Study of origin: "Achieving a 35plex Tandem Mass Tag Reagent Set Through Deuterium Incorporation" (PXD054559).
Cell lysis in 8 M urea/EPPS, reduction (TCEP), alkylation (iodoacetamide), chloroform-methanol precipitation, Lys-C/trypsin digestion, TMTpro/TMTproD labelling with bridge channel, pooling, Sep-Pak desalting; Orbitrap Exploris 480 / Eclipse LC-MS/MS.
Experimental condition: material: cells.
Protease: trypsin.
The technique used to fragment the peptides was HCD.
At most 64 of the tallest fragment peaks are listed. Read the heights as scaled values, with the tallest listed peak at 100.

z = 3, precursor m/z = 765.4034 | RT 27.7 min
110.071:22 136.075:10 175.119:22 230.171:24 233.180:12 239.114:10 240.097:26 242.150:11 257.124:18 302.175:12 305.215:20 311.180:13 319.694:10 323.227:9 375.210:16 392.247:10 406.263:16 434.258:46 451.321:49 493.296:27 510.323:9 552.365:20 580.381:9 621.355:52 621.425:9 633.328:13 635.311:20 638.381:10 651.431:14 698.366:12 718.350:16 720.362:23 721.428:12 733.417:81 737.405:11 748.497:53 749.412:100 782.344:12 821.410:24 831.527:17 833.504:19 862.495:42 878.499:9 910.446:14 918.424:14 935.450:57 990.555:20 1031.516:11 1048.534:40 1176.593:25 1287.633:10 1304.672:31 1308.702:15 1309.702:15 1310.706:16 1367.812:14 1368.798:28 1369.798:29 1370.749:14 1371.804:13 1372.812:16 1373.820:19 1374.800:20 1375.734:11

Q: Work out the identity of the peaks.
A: y1 (175.119), y5 (633.328), y6 (720.362), y7 (821.410), y8 (935.450), y9 (1048.534), y10 (1176.593), y11 (1304.672), b1 (392.247), b2 (493.296), b3 (621.355), b4 (749.412), b5 (862.495), b6 (990.555), y8-NH3 (918.424), y9-NH3 (1031.516), y11-NH3 (1287.633), whole tag (305.215)

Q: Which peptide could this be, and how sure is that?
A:
#1 (tmtpro)-STQQLQQQLNTSTQQTR [0.99]
Further peaks fit a co-eluting peptide: (tmtpro)-ETYPDAVK(tmtpro) [z=2] - y1 (451.321), y3 (621.425), b3 (698.366), y5 (833.504), b5 (910.446)